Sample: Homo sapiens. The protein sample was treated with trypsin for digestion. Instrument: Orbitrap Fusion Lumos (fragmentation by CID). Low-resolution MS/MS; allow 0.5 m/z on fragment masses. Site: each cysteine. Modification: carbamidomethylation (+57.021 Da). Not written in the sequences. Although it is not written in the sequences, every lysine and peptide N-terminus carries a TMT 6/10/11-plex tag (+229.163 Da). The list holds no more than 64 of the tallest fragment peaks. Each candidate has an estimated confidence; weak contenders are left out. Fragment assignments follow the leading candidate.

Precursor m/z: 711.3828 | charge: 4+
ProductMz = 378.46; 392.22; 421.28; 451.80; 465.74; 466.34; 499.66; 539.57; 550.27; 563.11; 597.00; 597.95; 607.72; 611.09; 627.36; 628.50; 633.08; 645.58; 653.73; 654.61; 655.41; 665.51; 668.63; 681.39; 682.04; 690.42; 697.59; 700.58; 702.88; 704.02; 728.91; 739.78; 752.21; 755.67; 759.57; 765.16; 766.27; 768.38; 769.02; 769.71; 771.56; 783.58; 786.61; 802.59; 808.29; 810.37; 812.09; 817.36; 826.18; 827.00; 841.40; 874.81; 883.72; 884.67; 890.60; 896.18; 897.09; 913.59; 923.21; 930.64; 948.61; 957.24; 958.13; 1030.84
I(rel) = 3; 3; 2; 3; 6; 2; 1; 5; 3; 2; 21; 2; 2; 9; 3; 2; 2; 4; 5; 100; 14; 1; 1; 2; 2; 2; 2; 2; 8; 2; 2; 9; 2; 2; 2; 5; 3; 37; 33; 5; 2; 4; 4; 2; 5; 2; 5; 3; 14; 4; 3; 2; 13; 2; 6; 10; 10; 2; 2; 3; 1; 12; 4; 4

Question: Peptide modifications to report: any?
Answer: The answer is no.

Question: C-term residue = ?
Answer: R, that is, arginine.

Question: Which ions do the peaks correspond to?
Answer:
550.27 y4
611.09 y8 2+
826.18 y12 2+
883.72 y13 2+ +D
957.24 y14 2+ +F
783.58 b6
930.64 b7 +F
597.00 b9 2+ +FD
812.09 b13 2+
654.61 b10 2+ or y9 2+
702.88 y10-H2O 2+ or b11-NH3 2+
768.38 y11 2+ or b12 2+

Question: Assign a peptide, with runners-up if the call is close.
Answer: RGIGGIFFDDLDSPSKEEVFR
Assignment confidence: 0.99

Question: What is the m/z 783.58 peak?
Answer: You are looking at b6 at m/z 783.58, which corresponds to the first 6 residues (RGIGGI), charge 1+.

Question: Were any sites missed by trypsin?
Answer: 2 left uncut: after R1 and K16.